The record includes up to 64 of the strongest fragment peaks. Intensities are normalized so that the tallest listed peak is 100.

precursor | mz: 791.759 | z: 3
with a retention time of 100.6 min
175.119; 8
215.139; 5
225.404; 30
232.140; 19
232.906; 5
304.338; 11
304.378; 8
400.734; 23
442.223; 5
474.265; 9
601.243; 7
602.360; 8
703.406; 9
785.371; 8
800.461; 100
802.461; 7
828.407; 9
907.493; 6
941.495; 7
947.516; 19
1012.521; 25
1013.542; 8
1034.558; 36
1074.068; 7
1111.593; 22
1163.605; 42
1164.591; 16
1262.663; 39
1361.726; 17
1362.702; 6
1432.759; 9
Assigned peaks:
y1 175.119
y2 232.140
y4 474.265
y5 602.360
y6 703.406
y7 800.461
y7^2 400.734
y8 947.516
y9 1034.558
y10 1163.605
y11 1262.663
y12 1361.726
y13 1432.759
b7 828.407
b8 941.495
b9 1012.521
b10 1111.593
Likeliest peptide: (carb)-VKEDLAELAVVESFPTKIEGR
ID confidence: more likely than not
Other contenders: VK(carb)EDLAELAVVESFPTKIEGR [less likely]
The peaks do not settle the modification site.
Precursor neutral mass: 2372.255 Da

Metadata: For digestion, trypsin was used. Fragmentation was carried out by HCD, with Q Exactive HF as the instrument.